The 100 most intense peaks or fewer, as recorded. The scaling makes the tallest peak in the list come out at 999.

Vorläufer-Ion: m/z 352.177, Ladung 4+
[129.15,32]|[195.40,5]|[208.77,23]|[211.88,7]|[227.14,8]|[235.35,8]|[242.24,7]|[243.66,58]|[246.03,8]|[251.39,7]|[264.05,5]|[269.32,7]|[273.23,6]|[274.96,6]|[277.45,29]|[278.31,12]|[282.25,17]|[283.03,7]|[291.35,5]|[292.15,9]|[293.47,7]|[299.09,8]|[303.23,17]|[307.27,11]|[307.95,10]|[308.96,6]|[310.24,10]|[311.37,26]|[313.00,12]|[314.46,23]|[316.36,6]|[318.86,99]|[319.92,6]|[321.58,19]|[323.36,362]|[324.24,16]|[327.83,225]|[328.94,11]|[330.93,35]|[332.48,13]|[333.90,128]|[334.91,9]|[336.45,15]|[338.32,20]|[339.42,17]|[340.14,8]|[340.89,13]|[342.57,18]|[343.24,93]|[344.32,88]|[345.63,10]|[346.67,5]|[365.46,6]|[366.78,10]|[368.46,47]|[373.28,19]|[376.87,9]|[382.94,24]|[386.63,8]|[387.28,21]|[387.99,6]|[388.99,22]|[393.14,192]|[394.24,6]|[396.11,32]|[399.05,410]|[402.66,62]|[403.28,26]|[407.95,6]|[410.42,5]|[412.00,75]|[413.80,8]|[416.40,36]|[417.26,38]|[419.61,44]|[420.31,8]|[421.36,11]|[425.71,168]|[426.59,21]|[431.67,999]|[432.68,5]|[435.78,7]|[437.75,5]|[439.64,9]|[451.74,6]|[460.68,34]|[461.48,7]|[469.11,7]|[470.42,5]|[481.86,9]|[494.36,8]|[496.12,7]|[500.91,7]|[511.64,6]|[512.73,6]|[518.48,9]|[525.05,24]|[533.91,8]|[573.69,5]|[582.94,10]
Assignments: y3 at 416.40 | y5(2+) at 333.90 | y6(2+) at 417.26 | y7(2+) at 460.68 | y10(3+) at 431.67 | y10-H2O(3+) at 425.71 | a3 at 343.24 | prec-H3PO4(4+) at 327.83
Peptide candidates:
1) IKEDSS[+79.9663]LHLQR	moderate
2) IKEDS[+79.9663]SLHLQR	very weak
Measured neutral mass: 1404.679 Da

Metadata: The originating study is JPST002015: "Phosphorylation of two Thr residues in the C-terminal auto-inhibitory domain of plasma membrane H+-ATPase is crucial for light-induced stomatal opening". Organism: Arabidopsis thaliana. Sample details: material: guard cell protoplasts; extract: phosphopeptides (HAMMOC enrichment). The protein sample was treated with trypsin for digestion. The data come from LTQ Orbitrap. Fragment m/z values are accurate only to about 0.5.